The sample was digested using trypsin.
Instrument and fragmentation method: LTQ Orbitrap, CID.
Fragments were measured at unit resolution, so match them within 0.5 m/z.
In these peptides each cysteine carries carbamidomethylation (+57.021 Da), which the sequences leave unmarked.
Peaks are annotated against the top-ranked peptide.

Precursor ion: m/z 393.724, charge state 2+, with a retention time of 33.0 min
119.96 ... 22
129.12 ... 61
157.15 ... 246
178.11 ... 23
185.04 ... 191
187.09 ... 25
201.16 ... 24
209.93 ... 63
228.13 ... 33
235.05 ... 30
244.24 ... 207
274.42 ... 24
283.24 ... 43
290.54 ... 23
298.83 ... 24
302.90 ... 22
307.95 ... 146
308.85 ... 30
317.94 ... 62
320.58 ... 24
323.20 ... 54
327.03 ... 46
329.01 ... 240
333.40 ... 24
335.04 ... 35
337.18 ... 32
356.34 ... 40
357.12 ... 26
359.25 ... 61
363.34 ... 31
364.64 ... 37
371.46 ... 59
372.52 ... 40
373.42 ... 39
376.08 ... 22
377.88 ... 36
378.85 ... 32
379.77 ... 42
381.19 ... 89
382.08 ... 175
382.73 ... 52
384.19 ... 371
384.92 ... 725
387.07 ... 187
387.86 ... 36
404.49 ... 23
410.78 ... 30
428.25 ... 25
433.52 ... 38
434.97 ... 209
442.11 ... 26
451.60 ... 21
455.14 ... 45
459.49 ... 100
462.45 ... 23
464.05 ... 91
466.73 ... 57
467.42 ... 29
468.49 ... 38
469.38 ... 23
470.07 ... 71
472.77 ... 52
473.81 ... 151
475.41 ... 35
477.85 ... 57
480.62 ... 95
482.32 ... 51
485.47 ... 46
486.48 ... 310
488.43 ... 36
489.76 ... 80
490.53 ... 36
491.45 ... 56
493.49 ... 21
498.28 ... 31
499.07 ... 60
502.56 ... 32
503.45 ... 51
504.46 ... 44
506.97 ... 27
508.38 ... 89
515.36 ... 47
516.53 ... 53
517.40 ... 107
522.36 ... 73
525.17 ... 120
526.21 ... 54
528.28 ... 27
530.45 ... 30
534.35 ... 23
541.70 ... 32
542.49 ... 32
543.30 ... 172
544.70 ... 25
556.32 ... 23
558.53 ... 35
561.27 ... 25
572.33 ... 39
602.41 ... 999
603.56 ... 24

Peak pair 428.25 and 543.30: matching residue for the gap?
The spacing comes out at 115.05. That corresponds to aspartate (D), residue mass 115.03.

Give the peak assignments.
157.15 a_2, 185.04 b_2, 244.24 y_2 or a_3, 329.01 b_4, 359.25 y_3, 384.92 precursor-H2O++, 428.25 b_5, 525.17 b_6-H2O, 526.21 b_6-H2O isotope, 543.30 b_6, 602.41 y_6, 603.56 y_6 isotope

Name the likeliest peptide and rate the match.
AISGVDPK (confidence 90%)

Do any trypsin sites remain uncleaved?
Zero missed sites.

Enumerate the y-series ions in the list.
y3 and y6.

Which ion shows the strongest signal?
The signal at m/z 602.41 is annotated y_6: the last 6 residues (SGVDPK), charge 1+.

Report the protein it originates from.
Alanine--tRNA ligase (alaS, A0A154ID90, Rhizobium leguminosarum), residues 786 to 793.